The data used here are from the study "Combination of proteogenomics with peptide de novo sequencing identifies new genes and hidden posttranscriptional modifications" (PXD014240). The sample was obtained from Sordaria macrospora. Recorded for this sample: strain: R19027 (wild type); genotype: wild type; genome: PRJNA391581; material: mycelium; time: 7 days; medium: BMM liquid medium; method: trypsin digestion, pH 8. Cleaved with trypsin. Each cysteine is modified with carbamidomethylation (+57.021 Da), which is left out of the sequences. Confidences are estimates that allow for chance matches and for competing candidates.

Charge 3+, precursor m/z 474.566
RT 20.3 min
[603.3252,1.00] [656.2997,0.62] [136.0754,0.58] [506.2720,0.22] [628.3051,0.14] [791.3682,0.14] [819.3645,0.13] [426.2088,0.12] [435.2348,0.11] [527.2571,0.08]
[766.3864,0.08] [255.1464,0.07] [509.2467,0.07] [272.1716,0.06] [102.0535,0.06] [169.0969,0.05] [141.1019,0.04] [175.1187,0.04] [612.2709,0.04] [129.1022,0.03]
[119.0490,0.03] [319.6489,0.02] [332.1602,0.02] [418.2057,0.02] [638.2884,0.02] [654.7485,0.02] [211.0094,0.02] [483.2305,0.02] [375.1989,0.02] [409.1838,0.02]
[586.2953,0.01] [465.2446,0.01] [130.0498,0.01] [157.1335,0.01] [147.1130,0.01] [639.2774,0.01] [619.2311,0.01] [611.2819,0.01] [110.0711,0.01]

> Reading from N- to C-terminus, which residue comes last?
Arginine [R].

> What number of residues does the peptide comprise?
It has 12 residues.

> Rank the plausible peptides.
RGPDTEYPAYPR
How sure: 0.99

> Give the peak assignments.
- 175.1187: y1
- 272.1716: y2
- 435.2348: y3
- 506.2720: y4
- 603.3252: y5
- 766.3864: y6
- 426.2088: b4
- 527.2571: b5
- 656.2997: b6
- 819.3645: b7
- 255.1464: y2-NH3
- 418.2057: y3-NH3
- 586.2953: y5-NH3
- 409.1838: b4-NH3
- 509.2467: b5-H2O
- 638.2884: b6-H2O
- 639.2774: b6-NH3
- 319.6489: b6-H2O^2
- 628.3051: a6
- 791.3682: a7
- 141.1019: internal PA-CO
- 169.0969: internal PA
- 332.1602: internal YPA
- 102.0535: imm E
- 136.0754: imm Y

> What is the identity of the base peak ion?
At m/z 603.3252: y5, corresponding to the last 5 residues (PAYPR), charge 1+.